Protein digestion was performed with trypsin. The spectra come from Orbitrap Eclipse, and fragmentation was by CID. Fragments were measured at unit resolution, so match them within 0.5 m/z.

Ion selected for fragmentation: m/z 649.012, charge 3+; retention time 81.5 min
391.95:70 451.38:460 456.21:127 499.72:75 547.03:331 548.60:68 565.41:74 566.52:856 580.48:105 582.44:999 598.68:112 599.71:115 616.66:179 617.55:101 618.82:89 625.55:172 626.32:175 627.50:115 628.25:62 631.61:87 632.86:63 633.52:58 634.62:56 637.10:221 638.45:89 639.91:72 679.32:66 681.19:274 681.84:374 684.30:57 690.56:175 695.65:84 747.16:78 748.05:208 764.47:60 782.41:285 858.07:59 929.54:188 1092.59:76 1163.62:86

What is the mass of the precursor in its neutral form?
That works out to 1944.014 Da: (m/z − 1.00728) × 3.

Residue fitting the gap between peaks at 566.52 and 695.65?
Difference 129.13, in line with glutamate (E) (residue mass 129.04).

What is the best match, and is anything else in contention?
* [TMTpro]-QTFTFYASEDK[TMTpro], 99%

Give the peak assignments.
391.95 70 ?
451.38 460 y1
456.21 127 b5-H2O++
499.72 75 y6-H2O++
547.03 331 b6++
548.60 68 ?
565.41 74 ?
566.52 856 y2
580.48 105 ?
582.44 999 y7++ or b7++
598.68 112 ?
599.71 115 ?
616.66 179 ?
617.55 101 ?
618.82 89 ?
625.55 172 ?
626.32 175 b8++
627.50 115 ?
628.25 62 ?
631.61 87 ?
632.86 63 ?
633.52 58 ?
634.62 56 ?
637.10 221 ?
638.45 89 ?
639.91 72 ?
679.32 66 ?
681.19 274 b3 or b9-H2O++
681.84 374 ?
684.30 57 ?
690.56 175 b9++
695.65 84 y3
747.16 78 ?
748.05 208 b10++ or y10-H2O++
764.47 60 ?
782.41 285 y4 or b4
858.07 59 ?
929.54 188 b5
1092.59 76 b6
1163.62 86 y7 or b7

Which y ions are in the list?
y1, y2 and y3.

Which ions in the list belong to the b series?
b5, b6, b8 and b9.

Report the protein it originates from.
Betaine--homocysteine S-methyltransferase 1 (Bhmt, O35490), residues 72 to 82; number of other genes with the same peptide: 1.

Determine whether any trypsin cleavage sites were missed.
None present.